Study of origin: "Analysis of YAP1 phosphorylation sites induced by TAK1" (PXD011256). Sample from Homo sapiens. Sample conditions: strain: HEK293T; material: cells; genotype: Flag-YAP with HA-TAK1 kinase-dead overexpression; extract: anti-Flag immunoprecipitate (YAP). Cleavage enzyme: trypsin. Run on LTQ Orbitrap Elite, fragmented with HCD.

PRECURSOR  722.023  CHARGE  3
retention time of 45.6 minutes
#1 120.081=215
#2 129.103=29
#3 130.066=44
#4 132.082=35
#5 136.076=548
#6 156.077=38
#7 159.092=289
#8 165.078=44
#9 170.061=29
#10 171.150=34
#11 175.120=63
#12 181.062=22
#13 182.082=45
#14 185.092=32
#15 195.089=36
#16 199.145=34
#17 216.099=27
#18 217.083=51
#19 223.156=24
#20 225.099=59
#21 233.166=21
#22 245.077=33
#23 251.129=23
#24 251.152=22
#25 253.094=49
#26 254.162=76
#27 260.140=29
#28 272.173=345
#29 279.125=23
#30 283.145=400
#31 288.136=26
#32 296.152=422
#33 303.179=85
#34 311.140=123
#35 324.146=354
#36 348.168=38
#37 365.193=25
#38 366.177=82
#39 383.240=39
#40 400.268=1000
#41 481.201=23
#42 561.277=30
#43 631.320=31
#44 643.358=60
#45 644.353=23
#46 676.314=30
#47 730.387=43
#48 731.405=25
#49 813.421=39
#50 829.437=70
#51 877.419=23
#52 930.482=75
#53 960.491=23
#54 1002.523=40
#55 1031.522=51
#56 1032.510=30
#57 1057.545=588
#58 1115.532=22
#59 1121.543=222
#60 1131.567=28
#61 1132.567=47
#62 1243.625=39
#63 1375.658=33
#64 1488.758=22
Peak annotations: 400.27 is y3, 643.36 is y5, 829.44 is y6, 930.48 is y7, 1031.52 is y8, 1132.57 is y9, 1375.66 is y11, 1488.76 is y12, 813.42 is y13^2, 311.14 is b2, 676.31 is b5, 129.10 is y1-H2O, 383.24 is y3-NH3, 1243.63 is y10-NH3, 1115.53 is b9-H2O, 283.15 is a2, 223.16 is int(HI-CO), 225.10 is int(N[Deamidated]H-CO), 251.15 is int(HI), 253.09 is int(N[Deamidated]H), 254.16 is int(PR), 260.14 is int(TW-CO), 288.14 is int(TW), 366.18 is int(LN[Deamidated]H), 120.08 is imm F, 136.08 is imm Y, 159.09 is imm W
Possible sequences:
  YFLN[Deamidated]HIDQTTTWQDPRK (confidence 95%)
PTMs: deamidation on N4; Backbone bonds with an ion: 10 of 16; Neutral mass: 2163.047 Da; Order not fixed by the main ion series: Y1-F2, L3-N4, D7-Q8, Q13-D14, P15-K17